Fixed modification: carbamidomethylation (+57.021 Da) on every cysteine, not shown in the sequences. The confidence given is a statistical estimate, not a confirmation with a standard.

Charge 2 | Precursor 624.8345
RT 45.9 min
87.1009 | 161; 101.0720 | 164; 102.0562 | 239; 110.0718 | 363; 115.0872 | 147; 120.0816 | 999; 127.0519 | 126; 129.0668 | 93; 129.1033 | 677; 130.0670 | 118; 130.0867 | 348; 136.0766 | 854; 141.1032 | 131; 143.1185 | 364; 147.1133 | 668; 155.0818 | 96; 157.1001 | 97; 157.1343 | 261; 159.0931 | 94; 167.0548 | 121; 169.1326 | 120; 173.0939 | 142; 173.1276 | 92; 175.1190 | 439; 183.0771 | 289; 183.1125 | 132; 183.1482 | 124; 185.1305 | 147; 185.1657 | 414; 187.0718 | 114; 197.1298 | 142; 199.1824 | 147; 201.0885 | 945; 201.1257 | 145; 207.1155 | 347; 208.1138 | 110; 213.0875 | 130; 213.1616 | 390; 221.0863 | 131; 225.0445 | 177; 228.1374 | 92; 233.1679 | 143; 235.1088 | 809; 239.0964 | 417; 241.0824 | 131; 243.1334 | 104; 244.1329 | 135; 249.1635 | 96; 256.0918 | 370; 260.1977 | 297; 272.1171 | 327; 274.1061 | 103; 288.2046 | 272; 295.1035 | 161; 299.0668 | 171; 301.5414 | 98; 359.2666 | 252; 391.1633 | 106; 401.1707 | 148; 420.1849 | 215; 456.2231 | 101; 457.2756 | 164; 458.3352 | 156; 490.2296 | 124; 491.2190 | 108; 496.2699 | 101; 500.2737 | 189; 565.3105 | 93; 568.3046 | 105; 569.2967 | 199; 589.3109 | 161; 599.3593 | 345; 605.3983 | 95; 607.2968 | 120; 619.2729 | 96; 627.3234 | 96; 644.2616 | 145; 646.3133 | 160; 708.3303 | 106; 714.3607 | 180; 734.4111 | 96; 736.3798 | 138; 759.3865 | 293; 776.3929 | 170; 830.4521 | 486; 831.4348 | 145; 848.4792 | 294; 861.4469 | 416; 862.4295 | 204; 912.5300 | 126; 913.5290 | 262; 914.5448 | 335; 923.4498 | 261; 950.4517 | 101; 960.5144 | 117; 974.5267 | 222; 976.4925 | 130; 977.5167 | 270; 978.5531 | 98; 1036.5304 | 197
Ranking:
* [+27.9949]-TAAENEFVVLK, probability 85%
Modified residues: formylation on the N-terminus | Formula: C56H89N13O19 | Precursor error: +11.7 ppm | Bond coverage: 8 of 10 | Order not fixed by the main ion series: T1-A2, N5-E6
Peak annotations: 147.11 -> y1 +K, 260.20 -> y2 +L, 359.27 -> y3 +V, 458.34 -> y4 +V, 605.40 -> y5 +F, 848.48 -> y7 +NE, 977.52 -> y8 +E, 201.09 -> b2 +[+27.9949]-TA, 401.17 -> b4 +AE, 644.26 -> b6 +NE, 129.10 -> y1-H2O, 130.09 -> y1-NH3, 960.51 -> y8-NH3, 183.08 -> b2-H2O, 102.06 -> a1, 173.09 -> a2, 244.13 -> a3, 391.16 -> NEF internal, 490.23 -> NEFV internal, 120.08 -> Imm-F

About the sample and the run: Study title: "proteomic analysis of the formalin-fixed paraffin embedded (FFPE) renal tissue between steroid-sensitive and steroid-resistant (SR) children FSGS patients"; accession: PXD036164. Sample species: Homo sapiens. Experimental condition: material: kidney biopsy, formalin-fixed paraffin-embedded; clinical group: focal segmental glomerulosclerosis (children). Peptides were produced with trypsin as the protease. Instrument: Q Exactive HF (fragmentation by HCD).